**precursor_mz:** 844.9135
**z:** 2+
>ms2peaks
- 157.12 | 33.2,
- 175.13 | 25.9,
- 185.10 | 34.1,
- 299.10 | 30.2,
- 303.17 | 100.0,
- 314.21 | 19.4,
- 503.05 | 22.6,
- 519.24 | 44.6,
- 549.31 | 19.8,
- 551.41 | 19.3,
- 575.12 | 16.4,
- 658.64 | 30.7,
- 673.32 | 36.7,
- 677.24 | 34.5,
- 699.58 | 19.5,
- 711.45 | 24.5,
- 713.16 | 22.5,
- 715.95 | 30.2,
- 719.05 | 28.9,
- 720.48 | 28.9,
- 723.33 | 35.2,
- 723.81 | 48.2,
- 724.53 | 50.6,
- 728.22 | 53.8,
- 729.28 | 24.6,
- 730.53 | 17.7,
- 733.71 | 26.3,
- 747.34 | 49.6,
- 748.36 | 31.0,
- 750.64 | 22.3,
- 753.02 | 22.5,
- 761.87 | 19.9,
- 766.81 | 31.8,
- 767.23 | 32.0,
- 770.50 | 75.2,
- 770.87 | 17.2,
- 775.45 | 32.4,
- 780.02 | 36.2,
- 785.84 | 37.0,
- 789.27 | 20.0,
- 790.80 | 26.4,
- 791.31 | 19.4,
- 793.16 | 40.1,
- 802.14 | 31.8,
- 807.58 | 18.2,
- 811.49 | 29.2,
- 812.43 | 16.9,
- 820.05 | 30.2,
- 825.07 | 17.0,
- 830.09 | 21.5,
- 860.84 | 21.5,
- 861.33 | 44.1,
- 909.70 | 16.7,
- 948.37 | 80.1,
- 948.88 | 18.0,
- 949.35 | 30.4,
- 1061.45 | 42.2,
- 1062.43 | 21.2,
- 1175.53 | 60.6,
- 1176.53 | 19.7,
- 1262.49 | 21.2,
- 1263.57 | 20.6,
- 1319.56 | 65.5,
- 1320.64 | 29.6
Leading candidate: AINAGSNLSNLDTDQR - near certain
Chemical formula: C67H113N23O28 | Error: -0.1 ppm | Cleavages seen: 12 of 15 | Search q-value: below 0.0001 | Organism: Trichodesmium erythraeum | Measured neutral mass: 1687.812 Da | Order not shown by the fragments: A1-I2, L11-D12, T13-D14
Marked peaks:
303.17	y2
948.37	y8
1319.56	y12
1175.53	y10
747.34	y6
519.24	y4
861.33	y7
1061.45	y9
723.33	b8-18
185.10	b2
157.12	a2
748.36	y6 13C
299.10	b3
1320.64	y12 13C
175.13	y1
753.02	y14(2+)
1262.49	y11
1062.43	y9 13C
1263.57	y11 13C
1176.53	y10 13C

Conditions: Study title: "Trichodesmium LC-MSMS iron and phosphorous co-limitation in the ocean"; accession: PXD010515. The sample was taken from Trichodesmium erythraeum IMS101. Recorded for this sample: strain: IMS101. Peptides were produced with trypsin as the protease. Instrument = Orbitrap Fusion. Fragment m/z values are accurate only to about 0.5.